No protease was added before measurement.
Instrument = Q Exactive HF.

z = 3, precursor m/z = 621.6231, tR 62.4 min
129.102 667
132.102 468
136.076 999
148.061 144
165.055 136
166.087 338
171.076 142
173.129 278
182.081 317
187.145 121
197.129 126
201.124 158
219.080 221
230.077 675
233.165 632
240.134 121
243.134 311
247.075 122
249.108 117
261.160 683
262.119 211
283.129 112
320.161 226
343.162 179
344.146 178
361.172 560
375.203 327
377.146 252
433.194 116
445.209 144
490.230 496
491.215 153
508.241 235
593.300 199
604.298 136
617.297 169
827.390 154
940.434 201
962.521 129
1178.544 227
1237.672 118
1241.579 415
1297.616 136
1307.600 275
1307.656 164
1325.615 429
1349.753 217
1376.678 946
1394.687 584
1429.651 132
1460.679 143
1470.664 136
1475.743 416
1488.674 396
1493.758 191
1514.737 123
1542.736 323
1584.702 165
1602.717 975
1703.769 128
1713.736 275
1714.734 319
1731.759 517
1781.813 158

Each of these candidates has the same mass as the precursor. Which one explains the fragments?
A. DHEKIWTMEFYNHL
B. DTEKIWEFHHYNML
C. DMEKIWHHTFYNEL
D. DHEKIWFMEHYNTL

C = DMEKIWHHTFYNEL.

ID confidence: 99%
Fragment annotation: 132.10: y1, 247.08: b2, 617.30: b5, 940.43: b7, 1178.54: b9, 1325.62: b10, 1488.67: b11, 1602.72: b12, 1731.76: b13, 243.13: y2-H2O, 1307.60: b10-H2O, 1470.66: b11-H2O, 1584.70: b12-H2O, 1713.74: b13-H2O, 1714.73: b13-NH3, 219.08: a2, 1297.62: a10, 1460.68: a11, 1703.77: a13, 136.08: imm. Y